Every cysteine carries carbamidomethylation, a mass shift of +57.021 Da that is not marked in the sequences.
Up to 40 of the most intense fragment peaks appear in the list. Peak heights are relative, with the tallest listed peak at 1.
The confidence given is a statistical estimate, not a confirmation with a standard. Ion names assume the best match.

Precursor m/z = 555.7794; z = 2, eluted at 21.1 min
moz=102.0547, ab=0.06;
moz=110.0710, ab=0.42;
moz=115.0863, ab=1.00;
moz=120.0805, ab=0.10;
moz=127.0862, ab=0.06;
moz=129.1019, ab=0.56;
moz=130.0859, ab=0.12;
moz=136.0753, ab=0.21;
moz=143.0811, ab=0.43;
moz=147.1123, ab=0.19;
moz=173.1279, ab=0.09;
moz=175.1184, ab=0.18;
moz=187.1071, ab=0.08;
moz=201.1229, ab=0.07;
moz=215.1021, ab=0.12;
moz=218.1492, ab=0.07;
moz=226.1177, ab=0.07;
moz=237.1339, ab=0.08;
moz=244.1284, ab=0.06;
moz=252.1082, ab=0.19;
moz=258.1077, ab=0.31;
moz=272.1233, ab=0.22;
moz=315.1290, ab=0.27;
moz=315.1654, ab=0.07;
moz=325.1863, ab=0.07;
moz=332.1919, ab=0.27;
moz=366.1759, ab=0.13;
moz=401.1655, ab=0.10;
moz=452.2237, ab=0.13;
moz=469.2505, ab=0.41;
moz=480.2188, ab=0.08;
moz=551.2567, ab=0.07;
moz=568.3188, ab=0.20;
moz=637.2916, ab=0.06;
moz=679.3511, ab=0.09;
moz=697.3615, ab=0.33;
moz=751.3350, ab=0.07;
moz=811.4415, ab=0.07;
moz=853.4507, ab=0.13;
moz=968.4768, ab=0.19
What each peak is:
102.0547 → Imm-E
110.0710 → Imm-H
115.0863 → a1
129.1019 → y1-H2O
130.0859 → y1-NH3
143.0811 → b1
147.1123 → y1
201.1229 → y2-NH3
218.1492 → y2
237.1339 → internal VH
252.1082 → internal HN
258.1077 → b2
272.1233 → internal DGV
315.1290 → b3
315.1654 → y3-NH3
332.1919 → y3
366.1759 → internal EVH
401.1655 → internal DGVE
452.2237 → y4-NH3
469.2505 → y4
480.2188 → internal EVHN
568.3188 → y5
679.3511 → y6-H2O
697.3615 → y6
853.4507 → y8
968.4768 → y9
Call: [Carbamyl]-VDGVEVHNAK, high
Mods: carbamylation on the N-terminus; Chemical formula: C46H75N15O17; Intensity explained: 82%; Backbone bonds with an ion: 9 of 9; Precursor neutral mass: 1109.544 Da

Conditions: The origin of the sample is Homo sapiens. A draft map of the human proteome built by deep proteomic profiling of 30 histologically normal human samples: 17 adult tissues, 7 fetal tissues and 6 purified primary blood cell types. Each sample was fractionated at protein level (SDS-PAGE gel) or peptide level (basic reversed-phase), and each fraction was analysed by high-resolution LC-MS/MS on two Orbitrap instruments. The sample: clinical group: histologically normal; time: adult; material: esophagus; extract: SDS-PAGE gel protein fractionation; method: gel fractionation, LTQ Orbitrap Velos; fraction: 06. Fragmentation technique: HCD.